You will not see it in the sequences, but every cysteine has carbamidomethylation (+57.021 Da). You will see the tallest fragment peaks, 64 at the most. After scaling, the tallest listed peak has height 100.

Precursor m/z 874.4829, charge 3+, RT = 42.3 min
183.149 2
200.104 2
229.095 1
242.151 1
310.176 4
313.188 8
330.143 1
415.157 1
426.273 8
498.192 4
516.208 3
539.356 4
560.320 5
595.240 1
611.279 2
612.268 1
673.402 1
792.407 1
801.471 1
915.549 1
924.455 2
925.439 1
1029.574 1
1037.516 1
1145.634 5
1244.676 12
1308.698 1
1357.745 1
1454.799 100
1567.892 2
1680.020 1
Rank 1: DANNTLIQALIPISQDLQIHIYK
Est. probability: 99%
Modified residues: none
Monoisotopic mass: 2620.4225 Da
Mass error: +1.7 ppm
Bond coverage: 11 of 22
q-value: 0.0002
Neutral mass: 2620.427 Da
Ions assigned:
183.149 2 ?
200.104 2 internal QA
229.095 1 internal NN
242.151 1 internal IQ
310.176 4 y2
313.188 8 internal IQA
330.143 1 internal NNT
415.157 1 b4
426.273 8 internal LIQA
498.192 4 b5-H2O
516.208 3 b5
539.356 4 ?
560.320 5 y4
595.240 1 ?
611.279 2 b6-H2O
612.268 1 b6-NH3
673.402 1 y5
792.407 1 ?
801.471 1 y6
915.549 1 ?
924.455 2 b9-NH3
925.439 1 ?
1029.574 1 y8
1037.516 1 b10-NH3
1145.634 5 ?
1244.676 12 y10
1308.698 1 ?
1357.745 1 y11
1454.799 100 y12
1567.892 2 y13
1680.020 1 ?

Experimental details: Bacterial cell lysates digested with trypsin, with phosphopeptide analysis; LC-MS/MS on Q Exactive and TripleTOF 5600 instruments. Recorded for this sample: organism: Helicobacter pylori. The digesting enzyme was trypsin.